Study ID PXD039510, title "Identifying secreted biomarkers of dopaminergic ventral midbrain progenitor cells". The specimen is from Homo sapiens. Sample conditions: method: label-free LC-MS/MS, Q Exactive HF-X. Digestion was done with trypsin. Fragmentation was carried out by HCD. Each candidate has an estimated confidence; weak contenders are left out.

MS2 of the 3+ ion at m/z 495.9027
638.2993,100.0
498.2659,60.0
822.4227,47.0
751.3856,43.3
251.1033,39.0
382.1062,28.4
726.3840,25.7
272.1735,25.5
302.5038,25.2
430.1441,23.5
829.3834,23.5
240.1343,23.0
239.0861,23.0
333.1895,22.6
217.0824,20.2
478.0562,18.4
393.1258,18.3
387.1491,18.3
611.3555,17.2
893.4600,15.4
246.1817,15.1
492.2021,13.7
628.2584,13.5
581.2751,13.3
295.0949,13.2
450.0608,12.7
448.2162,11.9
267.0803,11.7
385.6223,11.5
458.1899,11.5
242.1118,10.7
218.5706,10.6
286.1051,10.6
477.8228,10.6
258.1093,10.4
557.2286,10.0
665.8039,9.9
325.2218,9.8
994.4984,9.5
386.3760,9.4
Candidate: STSESTAALGC[Cysteinyl]LVK
How sure: 90%
Modifications: cysteinylation on C11
Error: +0.8 ppm
Cleavages seen: 7 of 13
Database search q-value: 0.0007
Stretches of unproven order: S1-S5, C11-L12, V13-K14
Peaks accounted for:
- y2, 246.1817
- b3-H2O, 258.1093
- b4-H2O, 387.1491
- internal LGC[Cysteinyl], 393.1258
- y4, 581.2751
- y5, 638.2993
- y6, 751.3856
- y7, 822.4227
- y8, 893.4600
- y9, 994.4984